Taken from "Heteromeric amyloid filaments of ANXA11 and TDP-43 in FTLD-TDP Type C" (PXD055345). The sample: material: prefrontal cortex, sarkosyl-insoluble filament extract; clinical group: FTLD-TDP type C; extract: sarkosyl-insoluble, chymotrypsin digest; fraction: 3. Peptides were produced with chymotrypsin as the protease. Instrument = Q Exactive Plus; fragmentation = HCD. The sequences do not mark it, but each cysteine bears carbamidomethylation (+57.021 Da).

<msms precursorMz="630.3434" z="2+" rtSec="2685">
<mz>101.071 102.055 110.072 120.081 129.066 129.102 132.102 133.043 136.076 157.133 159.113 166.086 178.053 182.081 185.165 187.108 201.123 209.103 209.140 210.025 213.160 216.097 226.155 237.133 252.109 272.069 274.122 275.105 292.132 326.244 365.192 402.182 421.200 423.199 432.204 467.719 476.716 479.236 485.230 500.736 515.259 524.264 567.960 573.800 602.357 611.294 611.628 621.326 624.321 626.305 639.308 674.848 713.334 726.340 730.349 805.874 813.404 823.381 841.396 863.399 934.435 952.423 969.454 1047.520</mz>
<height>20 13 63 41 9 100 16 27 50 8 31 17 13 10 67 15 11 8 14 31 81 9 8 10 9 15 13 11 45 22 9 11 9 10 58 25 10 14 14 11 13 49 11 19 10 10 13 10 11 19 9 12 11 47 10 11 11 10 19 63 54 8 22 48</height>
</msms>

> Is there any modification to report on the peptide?
No.

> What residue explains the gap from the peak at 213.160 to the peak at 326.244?
The residue mass of leucine or isoleucine (L/I) is 113.084, which matches the gap of 113.084.

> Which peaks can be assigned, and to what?
y1+ = 166.086; y5+ = 639.308; y6+ = 726.340; y7+ = 863.399; y7++ = 432.204; y8+ = 934.435; y8++ = 467.719; y9+ = 1047.520; y9++ = 524.264; y10++ = 573.800; b2+ = 213.160; b3+ = 326.244; y7-H2O++ = 423.199; y9-H2O++ = 515.259; a2+ = 185.165; internal AH = 209.103; immonium E = 102.055; immonium H = 110.072; immonium F = 120.081

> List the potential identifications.
IVLAHSERTSF, 99%
Looks chimeric with: INHNFSQQCL, charge 2, m/z 630.79; its peaks: y1+ = 132.102; y2+ = 292.132; b3+ = 365.192; b4+ = 479.236; b5+ = 626.305; b6+ = 713.334; b7+ = 841.396; b8+ = 969.454